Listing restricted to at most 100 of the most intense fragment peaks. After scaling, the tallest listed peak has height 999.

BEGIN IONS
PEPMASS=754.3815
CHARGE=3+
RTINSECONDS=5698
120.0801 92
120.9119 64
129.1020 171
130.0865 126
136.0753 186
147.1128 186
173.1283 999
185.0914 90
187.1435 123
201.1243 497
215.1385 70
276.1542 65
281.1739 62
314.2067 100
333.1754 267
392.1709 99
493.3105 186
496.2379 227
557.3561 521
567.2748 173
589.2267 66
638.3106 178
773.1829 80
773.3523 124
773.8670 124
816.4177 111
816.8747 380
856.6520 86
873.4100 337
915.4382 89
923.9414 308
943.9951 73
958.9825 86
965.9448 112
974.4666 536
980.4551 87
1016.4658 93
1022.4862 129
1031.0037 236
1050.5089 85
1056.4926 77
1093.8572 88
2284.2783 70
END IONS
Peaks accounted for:
129.1020 y1-H2O
130.0865 y1-NH3
136.0753 Y immonium
147.1128 y1
173.1283 a2
187.1435 internal-LT-CO
201.1243 b2
215.1385 internal-LT
276.1542 y2
314.2067 b3
333.1754 y3
496.2379 y4
567.2748 y5
638.3106 y6
773.3523 y13^2
816.8747 y14^2
873.4100 y15^2
915.4382 y16-NH3^2
923.9414 y16^2
965.9448 y17-NH3^2
974.4666 y17^2
1016.4658 y9
1022.4862 y18-NH3^2
1031.0037 y18^2
Interpretation: SLLTTLSNRVC(+57.02)SQYAAYGEK, 99%
Modified residues: carbamidomethylation on C11
Chemical formula: C97H157N27O33S
Precursor mass error: +3.0 ppm
Explained intensity: 73%
Bonds covered: 13 of 19
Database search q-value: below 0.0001
From protein: Vitamin D-binding protein (GC, P02774)
Protein's organism: Homo sapiens
Neutral mass: 2260.123 Da
Order not shown by the fragments: S1-L2, N8-C11, S12-Y14

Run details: Sample from Homo sapiens. Recorded for this sample: material: L-PRF conditioned medium; extract: conditioned medium, 3 kDa ultrafiltration. Protease for the digest: trypsin. Tandem mass spectra were obtained on LTQ Orbitrap Elite by means of HCD fragmentation.